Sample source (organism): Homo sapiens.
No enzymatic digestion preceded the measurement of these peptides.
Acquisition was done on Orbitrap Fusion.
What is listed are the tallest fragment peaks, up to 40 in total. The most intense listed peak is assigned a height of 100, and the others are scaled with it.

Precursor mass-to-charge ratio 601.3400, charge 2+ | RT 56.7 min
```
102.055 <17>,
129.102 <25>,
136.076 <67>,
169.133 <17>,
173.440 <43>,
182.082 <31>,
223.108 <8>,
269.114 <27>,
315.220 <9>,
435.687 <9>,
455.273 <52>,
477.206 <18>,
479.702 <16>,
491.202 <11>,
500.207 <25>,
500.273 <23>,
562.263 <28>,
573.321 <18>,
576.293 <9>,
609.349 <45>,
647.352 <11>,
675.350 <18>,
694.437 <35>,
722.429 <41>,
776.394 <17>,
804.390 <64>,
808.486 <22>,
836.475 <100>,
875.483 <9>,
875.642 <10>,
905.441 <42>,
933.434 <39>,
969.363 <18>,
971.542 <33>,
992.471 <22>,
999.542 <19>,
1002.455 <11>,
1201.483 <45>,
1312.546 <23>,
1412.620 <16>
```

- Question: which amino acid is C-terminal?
  That is leucine or isoleucine (L/I).

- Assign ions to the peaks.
  836.475 b8, 136.076 imm(Y), 455.273 b4, 609.349 b6, 722.429 b7, 694.437 a7, 971.542 a9, 500.273 b9++, 808.486 a8, 999.542 b9

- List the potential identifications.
  1. RVAQPGINYAL: 99%